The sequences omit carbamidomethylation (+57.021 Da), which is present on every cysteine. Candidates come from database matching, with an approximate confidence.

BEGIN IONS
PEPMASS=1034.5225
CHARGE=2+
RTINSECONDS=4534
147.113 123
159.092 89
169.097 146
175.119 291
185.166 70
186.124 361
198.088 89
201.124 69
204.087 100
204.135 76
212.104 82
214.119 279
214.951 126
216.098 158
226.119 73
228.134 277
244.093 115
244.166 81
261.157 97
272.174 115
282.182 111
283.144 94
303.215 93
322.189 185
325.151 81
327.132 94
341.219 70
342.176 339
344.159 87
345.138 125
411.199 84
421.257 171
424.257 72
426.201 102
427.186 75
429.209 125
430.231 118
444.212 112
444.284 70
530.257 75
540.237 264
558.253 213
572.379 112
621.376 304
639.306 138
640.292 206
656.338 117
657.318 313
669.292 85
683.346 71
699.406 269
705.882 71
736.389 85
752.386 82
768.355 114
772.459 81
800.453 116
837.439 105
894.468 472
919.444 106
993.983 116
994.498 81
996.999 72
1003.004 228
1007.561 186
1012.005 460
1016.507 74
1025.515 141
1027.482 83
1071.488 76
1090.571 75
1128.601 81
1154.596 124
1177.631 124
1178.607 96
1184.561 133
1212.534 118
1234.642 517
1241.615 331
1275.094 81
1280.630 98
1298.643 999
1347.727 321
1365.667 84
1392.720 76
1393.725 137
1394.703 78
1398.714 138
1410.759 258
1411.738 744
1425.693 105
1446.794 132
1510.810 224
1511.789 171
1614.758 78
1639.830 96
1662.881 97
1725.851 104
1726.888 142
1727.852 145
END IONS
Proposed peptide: NVQSQ(+0.98)VIGSM(+15.99)IGTDSIVFR
Confidence in the match: confident
Other possibilities: none
Modified residues: deamidation on Q5 and oxidation on M10 | Molecular formula: C88H146N24O31S | Calculated monoisotopic mass: 2067.0307 Da | Error: -0.1 ppm | Matched intensity: 60% | Cleavages seen: 16 of 18 | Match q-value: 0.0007 | Protein match: Pyruvate kinase (Esi_0349_0012, D7FYR2) | Protein's organism: Ectocarpus siliculosus | Observed mass: 2067.030 Da | Order not shown by the fragments: N1-V2, S15-I16
Marked peaks: 175.119 -> y1, 186.124 -> a2, 198.088 -> internal-QS-H2O, 201.124 -> internal-SI, 214.119 -> b2, 216.098 -> internal-QS, 228.134 -> internal-VQ, 322.189 -> y2, 325.151 -> b3-NH3, 327.132 -> internal-QSQ(+0.98)-H2O, 342.176 -> b3, 345.138 -> internal-QSQ(+0.98), 411.199 -> b4-H2O, 421.257 -> y3, 429.209 -> b4, 444.212 -> internal-VQSQ(+0.98), 530.257 -> a5, 540.237 -> b5-H2O, 558.253 -> b5, 621.376 -> y5, 639.306 -> b6-H2O, 640.292 -> b6-NH3, 657.318 -> b6, 736.389 -> y6, 752.386 -> b7-H2O, 837.439 -> y7, 894.468 -> y8, 919.444 -> y17-NH3++, 1007.561 -> y9, 1025.515 -> prec-H2O++, 1154.596 -> y10, 1234.642 -> y12-CH4SO, 1241.615 -> y11, 1280.630 -> y12-H2O, 1298.643 -> y12, 1347.727 -> y13-CH4SO, 1393.725 -> y13-H2O, 1394.703 -> y13-NH3, 1411.738 -> y13, 1446.794 -> y14-CH4SO, 1510.810 -> y14, 1639.830 -> y15, 1662.881 -> y16-CH4SO, 1726.888 -> y16

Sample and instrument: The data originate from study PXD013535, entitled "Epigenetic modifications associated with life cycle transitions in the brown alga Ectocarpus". Sample organism: Ectocarpus siliculosus. Experimental condition: strain: Ec32; material: histones from isolated nuclei; extract: acid-extracted histones, SDS-PAGE gel band, protease digest. Protein cleavage by trypsin. Spectra were acquired by HCD fragmentation; the instrument was Q Exactive HF-X.